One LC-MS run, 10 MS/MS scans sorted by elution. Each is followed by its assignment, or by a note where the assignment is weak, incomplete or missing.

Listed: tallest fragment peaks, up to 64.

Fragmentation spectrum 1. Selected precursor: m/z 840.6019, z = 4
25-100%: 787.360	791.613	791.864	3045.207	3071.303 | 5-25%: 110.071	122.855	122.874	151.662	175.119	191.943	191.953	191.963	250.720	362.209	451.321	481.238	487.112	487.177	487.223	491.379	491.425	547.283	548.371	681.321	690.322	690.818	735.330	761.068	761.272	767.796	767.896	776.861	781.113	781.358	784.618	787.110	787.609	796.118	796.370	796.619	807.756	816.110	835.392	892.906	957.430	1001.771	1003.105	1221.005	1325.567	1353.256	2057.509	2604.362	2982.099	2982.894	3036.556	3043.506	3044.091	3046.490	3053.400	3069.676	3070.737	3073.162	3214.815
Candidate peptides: {"(tmtpro)-FRDPGSENEFADDEHS(ph)T(ph)VEESEGRR": "60%", "(tmtpro)-FRDPGSENEFADDEHS(ph)TVEES(ph)EGRR": "15%", "(tmtpro)-FRDPGSENEFADDEHST(ph)VEES(ph)EGRR": "10%"}
The fragments leave the site open.
Neutral mass: 3358.378 Da
Peaks accounted for (top candidate): imm(H) at 110.071, y1 at 175.119, b3²⁺ at 362.209, y8²⁺ at 481.238, b7²⁺ at 547.283, precursor-H3PO4⁴⁺ at 816.110, b12²⁺ at 835.392, b13²⁺ at 892.906, b14²⁺ at 957.430

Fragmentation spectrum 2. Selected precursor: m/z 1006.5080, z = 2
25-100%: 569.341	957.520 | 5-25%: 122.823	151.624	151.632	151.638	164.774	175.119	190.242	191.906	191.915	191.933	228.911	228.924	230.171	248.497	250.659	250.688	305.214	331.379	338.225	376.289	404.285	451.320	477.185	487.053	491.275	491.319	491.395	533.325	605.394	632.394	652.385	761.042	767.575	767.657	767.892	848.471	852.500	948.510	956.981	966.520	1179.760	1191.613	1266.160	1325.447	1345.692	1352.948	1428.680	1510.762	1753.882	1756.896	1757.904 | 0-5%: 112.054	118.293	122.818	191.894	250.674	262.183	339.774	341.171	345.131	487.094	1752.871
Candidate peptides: {"(tmtpro)-VEVESGGSAAAT(ph)PPLSR": "98%"}
Monoisotopic mass: 2010.9948 Da | Error: +3.3 ppm | Neutral mass: 2011.001 Da
Peaks accounted for: y1 at 175.119, intact tag at 305.214, a1 at 376.289, b1 at 404.285, b2 at 533.325, y5 at 569.341, b3 at 632.394, y6-H3PO4 at 652.385, b5 at 848.471, precursor-H3PO4²⁺ at 957.520, b10 at 1191.613, b12-H3PO4 at 1345.692, y16-H3PO4 at 1510.762

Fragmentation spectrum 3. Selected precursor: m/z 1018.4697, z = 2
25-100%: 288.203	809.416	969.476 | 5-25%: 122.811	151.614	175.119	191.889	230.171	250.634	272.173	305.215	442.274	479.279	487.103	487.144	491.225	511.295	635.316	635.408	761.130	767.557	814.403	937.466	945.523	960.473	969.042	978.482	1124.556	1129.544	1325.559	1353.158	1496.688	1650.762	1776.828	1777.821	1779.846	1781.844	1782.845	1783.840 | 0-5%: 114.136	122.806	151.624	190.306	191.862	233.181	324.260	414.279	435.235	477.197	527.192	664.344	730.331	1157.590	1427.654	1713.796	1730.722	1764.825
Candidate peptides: {"(tmtpro)-HS(ph)TSDLSDATFSDIR": "85%", "(tmtpro)-HSTS(ph)DLSDATFSDIR": "5%"}
The fragments leave the site open.
Monoisotopic mass: 2034.9220 Da | Error: +1.4 ppm | Neutral mass: 2034.925 Da
Peaks accounted for (top candidate): y1 at 175.119, y2 at 288.203, intact tag at 305.215, a1 at 414.279, b1 at 442.274, b2-H3PO4 at 511.295, y7 at 809.416, b5-H3PO4 at 814.403, precursor-H3PO4²⁺ at 969.476, y10 at 1124.556, b8-H3PO4 at 1129.544, y13 at 1427.654, y14-H3PO4 at 1496.688, b13-H3PO4 at 1650.762, b13-H2O at 1730.722

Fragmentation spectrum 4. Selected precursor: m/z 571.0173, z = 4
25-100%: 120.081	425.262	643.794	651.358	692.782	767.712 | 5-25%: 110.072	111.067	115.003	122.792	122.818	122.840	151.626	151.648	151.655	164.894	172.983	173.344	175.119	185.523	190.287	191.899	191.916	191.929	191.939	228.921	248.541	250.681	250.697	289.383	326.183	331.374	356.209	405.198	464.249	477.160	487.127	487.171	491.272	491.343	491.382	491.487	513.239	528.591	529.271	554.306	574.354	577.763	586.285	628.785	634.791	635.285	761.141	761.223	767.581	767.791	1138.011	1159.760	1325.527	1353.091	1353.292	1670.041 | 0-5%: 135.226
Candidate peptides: {"(tmtpro)-S(ph)SIHSEEDDFVPELHR": "60%", "(tmtpro)-SS(ph)IHSEEDDFVPELHR": "40%"}
The fragments leave the site open.
Neutral mass: 2280.040 Da
Peaks accounted for (top candidate): imm(H) at 110.072, imm(F) at 120.081, y1 at 175.119, y5²⁺ at 326.183, b4-H3PO4²⁺ at 356.209, b4²⁺ at 405.198, y3 at 425.262, b6-H3PO4²⁺ at 464.249, b6²⁺ at 513.239, y4 at 554.306, b3-H3PO4 at 574.354, b7²⁺ at 577.763, b8-H3PO4²⁺ at 586.285, b9-H3PO4²⁺ at 643.794, y5 at 651.358, b9²⁺ at 692.782

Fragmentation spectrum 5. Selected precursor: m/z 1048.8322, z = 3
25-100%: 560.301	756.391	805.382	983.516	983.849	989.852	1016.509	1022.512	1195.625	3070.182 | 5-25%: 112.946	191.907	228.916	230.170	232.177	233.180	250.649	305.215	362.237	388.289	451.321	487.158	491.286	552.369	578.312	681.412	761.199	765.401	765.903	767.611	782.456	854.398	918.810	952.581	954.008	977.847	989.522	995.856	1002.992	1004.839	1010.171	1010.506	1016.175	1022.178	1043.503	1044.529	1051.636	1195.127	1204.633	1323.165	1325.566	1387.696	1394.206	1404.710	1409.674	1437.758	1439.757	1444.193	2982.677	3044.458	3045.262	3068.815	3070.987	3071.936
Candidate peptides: {"(tmtpro)-GES(ph)PVTADVSRGS(ph)PEC(cam)VGLTETK(tmtpro)": "70%", "(tmtpro)-GES(ph)PVT(ph)ADVSRGSPEC(cam)VGLTETK(tmtpro)": "15%", "(tmtpro)-GES(ph)PVTADVS(ph)RGSPEC(cam)VGLTETK(tmtpro)": "15%"}
The fragments leave the site open.
Neutral mass: 3143.475 Da
Peaks accounted for (top candidate): intact tag at 305.215, b1 at 362.237, y1 at 451.321, b2 at 491.286, y2 at 552.369, b3-H3PO4 at 560.301, y3 at 681.412, y4 at 782.456, b13-H3PO4²⁺ at 805.382, b5 at 854.398, precursor-H3PO4³⁺ at 1016.175, y7 at 1051.636, y20-H3PO4²⁺ at 1195.127, y10 at 1437.758

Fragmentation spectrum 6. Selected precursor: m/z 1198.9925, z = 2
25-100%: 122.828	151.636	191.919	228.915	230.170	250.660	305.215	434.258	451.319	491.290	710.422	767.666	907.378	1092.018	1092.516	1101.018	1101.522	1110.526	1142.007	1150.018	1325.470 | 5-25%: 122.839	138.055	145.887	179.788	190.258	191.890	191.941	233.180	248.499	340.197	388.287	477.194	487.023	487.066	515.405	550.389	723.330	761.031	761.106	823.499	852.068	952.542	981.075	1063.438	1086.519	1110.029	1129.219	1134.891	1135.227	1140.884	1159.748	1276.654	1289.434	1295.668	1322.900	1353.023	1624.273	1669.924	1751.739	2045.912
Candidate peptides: {"(tmtpro)-EC(cam)ES(ph)DSS(ph)ADELC(cam)VK(tmtpro)": "45%", "(tmtpro)-EC(cam)ES(ph)DS(ph)SADELC(cam)VK(tmtpro)": "40%", "(tmtpro)-EC(cam)ESDS(ph)S(ph)ADELC(cam)VK(tmtpro)": "10%"}
The fragments leave the site open.
Neutral mass: 2395.970 Da
Peaks accounted for (top candidate): intact tag at 305.215, b1 at 434.258, y1 at 451.319, y2 at 550.389, y3 at 710.422, b3 at 723.330, y4 at 823.499, b5-H3PO4 at 907.378, y5 at 952.542, precursor-H3PO4²⁺ at 1150.018

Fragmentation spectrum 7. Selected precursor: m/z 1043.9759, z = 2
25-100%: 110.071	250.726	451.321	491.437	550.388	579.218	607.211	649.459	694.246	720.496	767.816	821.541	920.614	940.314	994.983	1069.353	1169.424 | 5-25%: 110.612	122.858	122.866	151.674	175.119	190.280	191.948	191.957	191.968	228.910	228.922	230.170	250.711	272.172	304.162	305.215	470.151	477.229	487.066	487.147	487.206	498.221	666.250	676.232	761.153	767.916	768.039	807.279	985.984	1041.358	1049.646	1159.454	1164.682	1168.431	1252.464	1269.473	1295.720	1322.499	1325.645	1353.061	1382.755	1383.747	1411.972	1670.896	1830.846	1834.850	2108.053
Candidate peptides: {"(ac)-S(ph)DQDHSMDEVTAVVK(tmtpro)": "99%"}
Monoisotopic mass: 2085.9251 Da | Error: +5.8 ppm | Neutral mass: 2085.937 Da
Peaks accounted for: imm(H) at 110.071, intact tag at 305.215, y1 at 451.321, b4-H3PO4 at 470.151, y2 at 550.388, b5-H3PO4 at 607.211, y3 at 649.459, b6-H3PO4 at 694.246, y4 at 720.496, y5 at 821.541, y6 at 920.614, b8-H3PO4 at 940.314, precursor-H3PO4²⁺ at 994.983, y7 at 1049.646, b9-H3PO4 at 1069.353, y8 at 1164.682, b10-H3PO4 at 1168.431, b11-H3PO4 at 1269.473, y9 at 1295.720, y10 at 1382.755, y10 iso1 at 1383.747

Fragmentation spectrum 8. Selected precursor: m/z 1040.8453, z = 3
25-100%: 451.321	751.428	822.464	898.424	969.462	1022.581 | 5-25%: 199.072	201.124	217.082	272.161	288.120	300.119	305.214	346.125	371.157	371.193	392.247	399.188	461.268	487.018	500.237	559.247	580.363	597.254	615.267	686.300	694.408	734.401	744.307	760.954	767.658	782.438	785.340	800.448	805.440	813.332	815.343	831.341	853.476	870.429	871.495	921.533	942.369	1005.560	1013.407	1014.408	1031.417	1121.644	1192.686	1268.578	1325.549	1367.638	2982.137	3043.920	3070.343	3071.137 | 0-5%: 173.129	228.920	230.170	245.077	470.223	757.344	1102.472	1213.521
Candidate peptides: {"(tmtpro)-SS(ph)PEIAPSDVTDESEAVTVAGNEK(tmtpro)": "99%"}
Monoisotopic mass: 3119.5044 Da | Error: +3.1 ppm | Neutral mass: 3119.514 Da
Peaks accounted for: int(VT-CO) at 173.129, int(TD-H2O) at 199.072, int(VT) at 201.124, int(TD) at 217.082, int(DE) at 245.077, int(AVT) at 272.161, int(SEA) at 288.120, int(PSD) at 300.119, intact tag at 305.214, int(TDE) at 346.125, int(APSD) at 371.157, b1 at 392.247, int(PSDV) at 399.188, y1 at 451.321, y6²⁺ at 461.268, int(PSDVT) at 500.237, b2 at 559.247, y2 at 580.363, y3 at 694.408, y4-NH3 at 734.401, y4 at 751.428, a4 at 757.344, b4 at 785.340, b5-H3PO4 at 800.448, y5-NH3 at 805.440, y5 at 822.464, a5 at 870.429, b5 at 898.424, y6 at 921.533, b6 at 969.462, y7-NH3 at 1005.560, y7 at 1022.581, y8 at 1121.644, y9 at 1192.686, b9 at 1268.578, b10 at 1367.638

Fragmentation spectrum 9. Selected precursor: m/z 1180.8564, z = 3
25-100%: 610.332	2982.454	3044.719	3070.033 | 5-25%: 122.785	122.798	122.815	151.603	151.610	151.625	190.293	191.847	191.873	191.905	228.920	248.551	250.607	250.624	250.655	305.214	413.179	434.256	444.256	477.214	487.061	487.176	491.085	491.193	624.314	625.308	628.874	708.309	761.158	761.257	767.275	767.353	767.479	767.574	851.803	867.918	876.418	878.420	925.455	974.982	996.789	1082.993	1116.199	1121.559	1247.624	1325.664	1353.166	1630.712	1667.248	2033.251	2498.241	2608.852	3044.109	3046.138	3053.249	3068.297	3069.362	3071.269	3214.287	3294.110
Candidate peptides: {"(tmtpro)-GREDAVAEDVC(cam)IDLTC(cam)DS(ph)GSQAVPS(ph)PATR": "35%", "(tmtpro)-GREDAVAEDVC(cam)IDLTC(cam)DSGS(ph)QAVPS(ph)PATR": "25%", "other": "40%"}
The fragments leave the site open.
Neutral mass: 3539.547 Da
Peaks accounted for (top candidate): intact tag at 305.214, y4 at 444.256, y6-H3PO4 at 610.332, b9²⁺ at 624.314, y6 at 708.309, b13²⁺ at 867.918, y8 at 878.420, b15²⁺ at 974.982, b9 at 1247.624

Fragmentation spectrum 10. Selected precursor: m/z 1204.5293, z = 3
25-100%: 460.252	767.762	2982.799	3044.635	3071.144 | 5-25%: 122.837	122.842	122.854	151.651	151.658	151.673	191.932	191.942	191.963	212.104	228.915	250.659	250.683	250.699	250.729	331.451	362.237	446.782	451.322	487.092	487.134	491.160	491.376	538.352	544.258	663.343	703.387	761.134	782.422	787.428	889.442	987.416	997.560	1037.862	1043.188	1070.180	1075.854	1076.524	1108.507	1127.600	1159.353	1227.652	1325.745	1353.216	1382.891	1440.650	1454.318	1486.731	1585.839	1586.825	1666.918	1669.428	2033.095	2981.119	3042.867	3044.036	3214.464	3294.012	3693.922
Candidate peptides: {"(tmtpro)-GAESAES(ph)ADAAIM(ox)NNDPNFTET(ph)IDESK(tmtpro)": "30%", "(tmtpro)-GAES(ph)AESADAAIM(ox)NNDPNFTET(ph)IDESK(tmtpro)": "15%", "(tmtpro)-GAESAESADAAIM(ox)NNDPNFT(ph)ET(ph)IDESK(tmtpro)": "5%", "(tmtpro)-GAES(ph)AES(ph)ADAAIM(ox)NNDPNFTETIDESK(tmtpro)": "5%", "other": "45%"}
The fragments leave the site open.
Neutral mass: 3610.566 Da
Peaks accounted for (top candidate): b1 at 362.237, y1 at 451.322, y2 at 538.352, y4 at 782.422, y6 at 1076.524

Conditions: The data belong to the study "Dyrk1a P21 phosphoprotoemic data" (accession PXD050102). Species: Mus musculus. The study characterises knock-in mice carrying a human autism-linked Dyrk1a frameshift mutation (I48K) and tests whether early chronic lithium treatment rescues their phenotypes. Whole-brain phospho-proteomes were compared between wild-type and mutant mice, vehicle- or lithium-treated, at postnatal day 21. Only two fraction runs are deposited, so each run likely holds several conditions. The sample: material: whole brain; time: postnatal day 21; extract: phosphopeptide immunoaffinity enrichment. Enzyme: trypsin. MS2 spectra: HCD, acquired on Orbitrap Fusion.